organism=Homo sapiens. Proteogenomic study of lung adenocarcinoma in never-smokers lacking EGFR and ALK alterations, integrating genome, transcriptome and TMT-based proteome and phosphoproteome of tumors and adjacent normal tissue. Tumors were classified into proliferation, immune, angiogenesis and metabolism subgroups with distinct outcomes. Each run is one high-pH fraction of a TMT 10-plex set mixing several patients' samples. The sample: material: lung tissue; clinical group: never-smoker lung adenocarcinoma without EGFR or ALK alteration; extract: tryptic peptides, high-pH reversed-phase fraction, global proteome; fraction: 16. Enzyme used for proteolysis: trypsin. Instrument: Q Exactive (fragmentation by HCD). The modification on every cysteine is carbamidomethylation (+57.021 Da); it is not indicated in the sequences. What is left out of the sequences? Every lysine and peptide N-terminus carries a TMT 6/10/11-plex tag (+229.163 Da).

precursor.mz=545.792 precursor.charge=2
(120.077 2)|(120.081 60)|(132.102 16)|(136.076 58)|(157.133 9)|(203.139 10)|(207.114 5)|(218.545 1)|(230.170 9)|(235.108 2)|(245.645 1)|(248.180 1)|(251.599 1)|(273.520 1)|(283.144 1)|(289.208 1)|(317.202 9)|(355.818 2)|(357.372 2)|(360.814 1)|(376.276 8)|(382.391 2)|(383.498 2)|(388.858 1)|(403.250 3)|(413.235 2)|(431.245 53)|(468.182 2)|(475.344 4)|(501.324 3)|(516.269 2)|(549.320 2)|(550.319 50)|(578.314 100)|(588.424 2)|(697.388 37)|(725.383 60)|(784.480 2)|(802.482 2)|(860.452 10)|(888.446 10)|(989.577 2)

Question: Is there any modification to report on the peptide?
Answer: None to report.

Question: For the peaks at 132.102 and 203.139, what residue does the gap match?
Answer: Observed 71.037, residue mass 71.037, matched to alanine (A).

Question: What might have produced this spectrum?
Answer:
1) SNFFYAI | 98%

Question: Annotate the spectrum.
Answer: 132.102 y1+; 203.139 y2+; 317.202 b1+; 431.245 b2+; 578.314 b3+; 725.383 b4+; 888.446 b5+; 413.235 b2-H2O+; 289.208 a1+; 403.250 a2+; 550.319 a3+; 697.388 a4+; 860.452 a5+; 207.114 int YA-CO; 235.108 int YA; 120.081 immonium F; 136.076 immonium Y; 230.170 intact tag